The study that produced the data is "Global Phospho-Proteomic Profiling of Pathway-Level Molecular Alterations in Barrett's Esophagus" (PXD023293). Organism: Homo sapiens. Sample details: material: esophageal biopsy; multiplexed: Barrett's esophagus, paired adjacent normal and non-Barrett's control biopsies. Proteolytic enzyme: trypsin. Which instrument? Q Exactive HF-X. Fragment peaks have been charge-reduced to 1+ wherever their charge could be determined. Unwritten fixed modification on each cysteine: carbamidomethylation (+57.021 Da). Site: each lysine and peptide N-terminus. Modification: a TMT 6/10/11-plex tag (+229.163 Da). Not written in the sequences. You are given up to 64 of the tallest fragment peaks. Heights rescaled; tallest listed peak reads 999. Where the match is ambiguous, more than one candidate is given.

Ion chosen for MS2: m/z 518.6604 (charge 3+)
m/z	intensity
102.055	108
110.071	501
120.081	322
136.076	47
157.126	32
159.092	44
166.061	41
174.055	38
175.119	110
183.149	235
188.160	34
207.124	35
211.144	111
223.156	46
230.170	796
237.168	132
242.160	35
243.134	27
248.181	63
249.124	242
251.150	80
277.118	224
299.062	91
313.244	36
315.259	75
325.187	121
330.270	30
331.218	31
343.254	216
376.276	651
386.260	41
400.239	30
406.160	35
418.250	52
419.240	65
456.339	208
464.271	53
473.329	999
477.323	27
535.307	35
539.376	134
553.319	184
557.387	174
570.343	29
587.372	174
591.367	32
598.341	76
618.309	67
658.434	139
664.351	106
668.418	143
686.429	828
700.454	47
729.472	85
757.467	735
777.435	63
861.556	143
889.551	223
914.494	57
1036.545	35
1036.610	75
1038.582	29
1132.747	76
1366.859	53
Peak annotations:
102.055	imm. E
183.149	internal PL-CO
211.144	internal PL
230.170	cleaved tag
237.168	y_2 2+
315.259	a_1
325.187	internal PLN
343.254	b_1
376.276	y_1
456.339	b_2
473.329	y_2
539.376	b_3-H2O
557.387	b_3
570.343	y_3-NH3
587.372	y_3
658.434	a_4
668.418	b_4-H2O
686.429	b_4
700.454	y_4
729.472	a_5
757.467	b_5
Best hit: LLTEAPLNPK (0.99)
Elemental formula: C66[13C]8H126N14[15N]2O19 | Theoretical neutral mass: 1552.9594 Da | Precursor mass error: -0.0 ppm | Measured neutral mass: 1552.959 Da | Residues the ladder does not order: none